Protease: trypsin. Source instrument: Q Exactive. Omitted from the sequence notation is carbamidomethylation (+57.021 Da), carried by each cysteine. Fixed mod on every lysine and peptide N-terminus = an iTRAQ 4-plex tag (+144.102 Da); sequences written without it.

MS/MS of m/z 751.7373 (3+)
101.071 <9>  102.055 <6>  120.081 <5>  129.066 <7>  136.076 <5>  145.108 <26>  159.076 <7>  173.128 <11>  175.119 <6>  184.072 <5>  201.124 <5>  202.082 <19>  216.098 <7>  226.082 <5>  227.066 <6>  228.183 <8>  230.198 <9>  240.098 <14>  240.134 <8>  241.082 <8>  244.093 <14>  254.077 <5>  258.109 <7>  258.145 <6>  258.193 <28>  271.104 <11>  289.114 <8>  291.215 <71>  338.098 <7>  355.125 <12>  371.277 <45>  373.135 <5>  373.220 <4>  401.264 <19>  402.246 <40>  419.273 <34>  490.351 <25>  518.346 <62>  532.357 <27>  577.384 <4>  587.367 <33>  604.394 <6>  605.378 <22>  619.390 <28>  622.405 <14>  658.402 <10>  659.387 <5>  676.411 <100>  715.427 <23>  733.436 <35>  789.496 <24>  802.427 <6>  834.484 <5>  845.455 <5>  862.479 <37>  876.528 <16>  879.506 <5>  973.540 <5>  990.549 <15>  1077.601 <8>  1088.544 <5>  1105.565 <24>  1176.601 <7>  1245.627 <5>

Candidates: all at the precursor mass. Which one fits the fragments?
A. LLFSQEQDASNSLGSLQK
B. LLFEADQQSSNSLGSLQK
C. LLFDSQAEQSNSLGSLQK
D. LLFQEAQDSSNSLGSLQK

Answer: A
The counts of b and y ions that match are 16 for A, 12 for B, 12 for C and 12 for D.

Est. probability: 99%
Fragment matches:
- Imm-Q, 101.071
- Imm-E, 102.055
- Imm-F, 120.081
- tag ion, 145.108
- int AS, 159.076
- int SL-CO, 173.128
- int SN-H2O, 184.072
- int SL, 201.124
- int SN, 202.082
- int SQ, 216.098
- a1, 230.198
- int QE-H2O, 240.098
- int SLG-H2O, 240.134
- int QD, 244.093
- int QE, 258.109
- int SLG, 258.145
- b1, 258.193
- int SNS-H2O, 271.104
- int SNS, 289.114
- y1, 291.215
- int EQD-H2O, 355.125
- b2, 371.277
- int EQD, 373.135
- y2-H2O, 401.264
- y2-NH3, 402.246
- y2, 419.273
- a3, 490.351
- b3, 518.346
- y3, 532.357
- a4, 577.384
- b4-H2O, 587.367
- b4, 605.378
- y4, 619.390
- y5-H2O, 658.402
- y5-NH3, 659.387
- y5, 676.411
- b5-H2O, 715.427
- b5, 733.436
- y6, 789.496
- a6, 834.484
- b6-NH3, 845.455
- b6, 862.479
- y7, 876.528
- y8-NH3, 973.540
- y9, 1077.601
- b8-NH3, 1088.544
- b8, 1105.565
- b9, 1176.601
- b10-H2O, 1245.627